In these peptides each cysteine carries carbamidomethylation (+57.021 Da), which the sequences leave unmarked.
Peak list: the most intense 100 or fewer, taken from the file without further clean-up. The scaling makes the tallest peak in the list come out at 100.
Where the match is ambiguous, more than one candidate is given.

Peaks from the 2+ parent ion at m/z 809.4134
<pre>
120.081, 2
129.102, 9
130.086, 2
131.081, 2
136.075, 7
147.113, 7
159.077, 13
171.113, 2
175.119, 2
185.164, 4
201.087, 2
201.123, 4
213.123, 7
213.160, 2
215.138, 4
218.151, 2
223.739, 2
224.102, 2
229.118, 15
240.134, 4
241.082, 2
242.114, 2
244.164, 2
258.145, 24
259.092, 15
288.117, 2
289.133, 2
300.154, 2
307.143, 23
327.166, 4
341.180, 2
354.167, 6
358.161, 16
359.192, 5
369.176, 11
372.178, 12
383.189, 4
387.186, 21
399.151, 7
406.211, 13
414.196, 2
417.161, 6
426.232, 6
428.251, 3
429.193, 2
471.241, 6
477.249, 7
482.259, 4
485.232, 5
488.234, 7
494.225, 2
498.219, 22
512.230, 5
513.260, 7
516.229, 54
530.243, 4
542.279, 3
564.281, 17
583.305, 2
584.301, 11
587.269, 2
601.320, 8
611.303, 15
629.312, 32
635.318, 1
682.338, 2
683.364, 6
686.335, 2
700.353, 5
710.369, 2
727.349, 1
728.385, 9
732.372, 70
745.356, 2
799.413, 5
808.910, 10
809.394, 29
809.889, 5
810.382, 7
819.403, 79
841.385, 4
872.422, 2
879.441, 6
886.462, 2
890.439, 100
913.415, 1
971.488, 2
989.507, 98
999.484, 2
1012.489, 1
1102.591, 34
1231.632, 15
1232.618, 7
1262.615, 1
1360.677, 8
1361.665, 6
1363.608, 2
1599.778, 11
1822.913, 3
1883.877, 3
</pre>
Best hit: SAVEEIVASPASAVCK
Certainty: confident, 99%
Modifications: only the fixed ones; Calculated monoisotopic mass: 1616.8080 Da; Explained intensity: 79%; Bonds covered: 14 of 15; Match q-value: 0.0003
Ions assigned: 129.102 -> y1-H2O; 130.086 -> y1-NH3; 131.081 -> a2; 147.113 -> y1; 159.077 -> b2; 171.113 -> int AV; 185.164 -> int IV-CO; 201.123 -> int VE-CO; 213.160 -> int IV; 229.118 -> int VE; 240.134 -> b3-H2O; 241.082 -> int EE-H2O; 258.145 -> b3; 259.092 -> int EE; 289.133 -> y2-H2O; 300.154 -> int AVE; 307.143 -> y2; 327.166 -> int ASPA; 354.167 -> int EEI-H2O; 358.161 -> int VEE; 359.192 -> a4; 369.176 -> b4-H2O; 372.178 -> int EEI; 387.186 -> b4; 406.211 -> y3; 426.232 -> int PASAV; 471.241 -> int VEEI; 477.249 -> y4; 488.234 -> a5; 498.219 -> b5-H2O; 516.229 -> b5; 564.281 -> y5; 601.320 -> a6; 611.303 -> b6-H2O; 629.312 -> b6; 635.318 -> y6; 710.369 -> b7-H2O; 728.385 -> b7; 732.372 -> y7; 799.413 -> b8; 819.403 -> y8; 872.422 -> y9-H2O; 890.439 -> y9; 971.488 -> y10-H2O; 989.507 -> y10; 1102.591 -> y11; 1231.632 -> y12; 1360.677 -> y13

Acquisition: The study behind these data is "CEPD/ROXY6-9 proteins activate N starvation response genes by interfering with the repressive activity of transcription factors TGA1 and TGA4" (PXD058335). Species: Arabidopsis thaliana. The sample: strain: Col-0; material: root; treatment: biotin 150 µM, 1 h; extract: streptavidin pull-down of biotinylated proteins. Cleaved with trypsin. Spectra were acquired on Q Exactive HF. Note that fragments of known charge are reported as if singly charged.